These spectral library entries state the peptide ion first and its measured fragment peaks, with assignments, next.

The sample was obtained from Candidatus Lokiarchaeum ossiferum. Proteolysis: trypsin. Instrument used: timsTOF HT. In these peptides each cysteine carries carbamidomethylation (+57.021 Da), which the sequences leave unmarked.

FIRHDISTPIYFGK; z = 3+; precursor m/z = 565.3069
283.19 | 8
284.16 | 6
284.19 | 9
299.18 | 12
299.19 | 11
320.11 | 8
332.18 | 9
335.17 | 30
335.18 | 9 b5++
351.19 | 10
351.20 | 9 y3
351.21 | 25
354.14 | 7
359.23 | 9
362.70 | 35 y6++
363.20 | 9
371.12 | 10
377.72 | 7
391.72 | 8 b6++
391.72 | 10
399.14 | 6
405.22 | 6
409.19 | 9 RHD internal
416.72 | 10
417.15 | 6
417.25 | 6 b3
421.71 | 6
426.20 | 10
426.24 | 9
426.72 | 7 b7-NH3++
427.23 | 7
435.23 | 7 b7++
445.67 | 10
453.75 | 7
458.74 | 10
467.75 | 6
473.23 | 9
476.76 | 10 b8-H2O++
485.75 | 14
485.76 | 6 b8++
491.77 | 14
493.29 | 10
496.29 | 6
499.24 | 8
513.27 | 8
514.27 | 45 y4
521.27 | 10 PIYF internal
525.29 | 11 b9-H2O++
549.29 | 6
553.30 | 8
554.32 | 29 b4
573.76 | 7
575.22 | 9
589.35 | 7
590.82 | 14 b10++
598.83 | 7
599.32 | 7
613.30 | 6
625.34 | 6
627.35 | 9 y5
634.34 | 42
634.36 | 8
649.27 | 8
651.35 | 6
659.33 | 7
659.36 | 6
667.27 | 7
669.35 | 65 b5
683.87 | 57
684.39 | 23
698.40 | 6
699.37 | 7
707.41 | 6
717.37 | 8 y12++
717.89 | 7
718.39 | 9
724.40 | 100 y6
727.88 | 8
730.41 | 6
740.42 | 70
745.11 | 6
754.43 | 7 a6
773.92 | 9 y13++
774.95 | 9
782.42 | 6 b6
797.97 | 8
825.46 | 7 y7
826.45 | 13
852.45 | 9
859.44 | 10
869.73 | 7
876.47 | 6
905.44 | 6
912.48 | 64 y8
913.46 | 6
942.54 | 9
943.52 | 9
970.51 | 11 b8
971.53 | 12
1026.58 | 6
Conf.: near certain

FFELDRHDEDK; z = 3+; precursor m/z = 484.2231
249.12 | 6
262.14 | 8 y2
262.14 | 8
263.11 | 3
267.15 | 5 a2
267.15 | 5
289.10 | 5
307.17 | 8
340.15 | 5
350.19 | 5
373.17 | 6 y3-H2O
381.22 | 6
391.18 | 24 y3
397.17 | 7
399.23 | 4
431.85 | 11
443.23 | 10
474.27 | 4
491.74 | 6
505.23 | 5 y8-H2O++
506.20 | 6
506.21 | 8 y4
508.24 | 5
513.71 | 8
514.23 | 9
514.24 | 37 y8++
515.26 | 7
522.29 | 6
525.22 | 4
538.79 | 9
541.21 | 9
544.33 | 9
552.73 | 11
555.32 | 10
560.76 | 8
568.29 | 5
569.75 | 15 y9-H2O++
570.27 | 6
571.27 | 10
578.75 | 16
578.76 | 100 y9++
579.26 | 12
579.80 | 6
583.29 | 4
584.24 | 6
588.76 | 6
594.77 | 10
608.81 | 5
612.80 | 11
622.96 | 6
629.16 | 6
634.29 | 5 b5-H2O
634.30 | 6
634.79 | 8
635.81 | 8
637.28 | 7
637.30 | 4
642.33 | 7
643.29 | 25 y10-H2O++
643.78 | 7 b10-H2O++
643.80 | 4
644.36 | 13
645.78 | 10
651.32 | 10
652.30 | 81 b5
652.34 | 5
652.81 | 43
652.91 | 5
653.28 | 5
660.25 | 4
668.32 | 7
671.94 | 7
673.31 | 5
689.33 | 8
713.22 | 6
754.38 | 3
754.86 | 5
755.01 | 6
755.40 | 7
766.36 | 4
767.34 | 6
770.27 | 4
783.35 | 6
792.13 | 3
798.38 | 8
799.37 | 5 y6
862.40 | 4
878.37 | 4
878.39 | 6
895.38 | 5
895.39 | 4
913.41 | 4
914.39 | 6 y7
970.02 | 6
994.40 | 5
1010.41 | 3
1027.42 | 4
1030.44 | 4
1062.47 | 5
1062.48 | 4
Conf.: near certain

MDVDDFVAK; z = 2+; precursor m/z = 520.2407
247.07 | 6
247.08 | 4 b2
284.66 | 5
300.11 | 5
308.15 | 3
317.22 | 3 y3
334.14 | 4
346.14 | 4 b3
378.13 | 3 DDF internal
382.21 | 3
383.69 | 6
394.72 | 3
415.24 | 3
417.24 | 6
427.14 | 4
433.23 | 4
445.15 | 5 DVDD internal
447.23 | 5
452.27 | 3
459.19 | 5
464.28 | 17 y4
464.29 | 3
464.72 | 4
474.25 | 3
477.20 | 23 VDDF internal
483.24 | 3
485.25 | 3
488.26 | 3
490.25 | 4
496.24 | 3
496.27 | 3
496.73 | 4
503.22 | 3
503.73 | 4
507.29 | 3
510.75 | 6
512.23 | 3
539.25 | 3
548.20 | 3
554.30 | 3
556.32 | 3
564.23 | 12
576.27 | 4
579.30 | 5
579.32 | 14 y5
579.33 | 3
585.33 | 3
585.35 | 4
589.32 | 3
592.23 | 20
602.31 | 3
603.31 | 8
603.32 | 3
603.77 | 4
604.26 | 4
608.29 | 3
622.29 | 4
623.32 | 3
627.27 | 3
632.31 | 3
642.32 | 4
646.33 | 3
647.27 | 3
647.33 | 4
652.33 | 3
655.33 | 3
663.30 | 3
667.85 | 3
684.35 | 3
688.38 | 4
691.30 | 3
692.30 | 4
694.32 | 5
694.34 | 73 y6
698.39 | 4
716.38 | 4
716.39 | 12
735.44 | 3
755.28 | 3
756.43 | 5
761.46 | 3
762.33 | 3
762.46 | 3
793.37 | 7
793.41 | 55 y7
805.42 | 3
806.41 | 4
806.43 | 3
813.46 | 3
829.48 | 9
890.42 | 3 y8-H2O
891.40 | 3 y8-NH3
900.47 | 4
907.47 | 3
908.44 | 100 y8
909.41 | 3
930.53 | 3
937.46 | 3
939.57 | 3
942.58 | 3
Conf.: near certain

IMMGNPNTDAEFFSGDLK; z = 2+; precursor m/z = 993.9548
304.11 | 22
349.07 | 15
358.17 | 12 b3-H2O
362.14 | 12
380.20 | 12
406.20 | 11
432.25 | 12 y4
433.20 | 18 b4
435.15 | 17
447.25 | 33
456.09 | 23
480.28 | 16
491.10 | 12
492.29 | 11
502.22 | 21
502.26 | 13
519.27 | 24 y5
547.23 | 42 b5
548.23 | 13
570.18 | 11
570.19 | 11
587.34 | 12
598.17 | 22
619.30 | 12
621.35 | 17
627.19 | 11
629.33 | 13
638.34 | 15
656.36 | 15
658.36 | 11
666.34 | 23 y6
682.34 | 17
690.35 | 25
691.36 | 14
695.40 | 12
701.82 | 12
711.11 | 17
720.83 | 40 y13++
720.85 | 13
731.37 | 11
731.88 | 16
767.34 | 11
777.39 | 27
777.41 | 25
778.36 | 18
778.84 | 13
785.43 | 14
786.42 | 23
792.33 | 13
803.43 | 46
803.90 | 15
803.90 | 11
816.38 | 16
840.42 | 15
867.26 | 11
871.85 | 15
871.89 | 42 y16++
872.91 | 12
873.13 | 11
881.95 | 13
914.47 | 13
915.47 | 28
937.40 | 21 y17++
940.00 | 13
940.02 | 16
942.45 | 12 y8
962.93 | 13
968.93 | 16
977.45 | 13
977.49 | 16
985.44 | 11 p-NH3++
985.45 | 12
985.97 | 18
986.95 | 14
989.43 | 15
991.88 | 15
995.88 | 11
995.93 | 100
1014.48 | 11
1020.07 | 12
1031.82 | 12
1046.81 | 11
1068.01 | 17
1106.55 | 15
1109.53 | 11
1140.44 | 15
1166.86 | 12
1182.57 | 45
1183.55 | 20
1183.59 | 20
1186.25 | 12
1210.06 | 11
1235.60 | 13
1241.89 | 15
1246.61 | 13
1301.48 | 13
1343.62 | 14 y12
1345.62 | 12
1440.67 | 23 y13
1440.69 | 16
Conf.: near certain

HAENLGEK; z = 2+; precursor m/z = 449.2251
228.13 | 4
241.12 | 5
244.08 | 4
276.16 | 8 y2
311.17 | 4
315.13 | 5
315.19 | 4
316.20 | 5
318.12 | 4
320.13 | 11 b3-H2O
326.18 | 4
331.12 | 4
333.18 | 4 y3
334.17 | 7
340.16 | 11
341.15 | 4
343.66 | 5
367.18 | 4
375.16 | 5
381.18 | 4
381.19 | 6
382.17 | 4
383.18 | 5
392.20 | 4
400.22 | 7
400.27 | 4
404.17 | 6
425.18 | 6
430.22 | 5
440.22 | 6 p-H2O++
440.69 | 5
440.71 | 5 p-NH3++
441.23 | 7
441.72 | 6
442.94 | 6
446.26 | 9 y4
447.23 | 5
451.14 | 5
452.17 | 5
452.18 | 8
452.19 | 34 b4
472.20 | 5
473.24 | 4
480.15 | 4
489.60 | 4
493.25 | 4
494.19 | 4
507.22 | 4
513.21 | 5
516.25 | 5
522.18 | 9
522.21 | 5
534.22 | 5
537.28 | 7
539.22 | 9
539.23 | 5
539.29 | 12
539.30 | 4
540.21 | 6
540.23 | 17
551.25 | 7
560.31 | 12 y5
566.27 | 4
571.26 | 5
584.26 | 4
586.29 | 5
600.25 | 4
604.28 | 4 b6-H2O
605.27 | 5 b6-NH3
622.29 | 56 b6
634.33 | 4
635.29 | 6
635.30 | 4
668.33 | 12
668.35 | 6
669.34 | 32
670.33 | 4
672.34 | 5
679.32 | 6
689.35 | 46 y6
723.31 | 5
727.36 | 4
733.33 | 5 b7-H2O
751.33 | 13 b7
752.34 | 5
760.38 | 100 y7
761.37 | 6
765.33 | 4
765.37 | 9
766.35 | 5
768.39 | 4
769.35 | 11
782.38 | 6
783.36 | 9
783.39 | 31
785.38 | 5
793.35 | 5
794.34 | 5
794.36 | 6
813.40 | 4
Conf.: near certain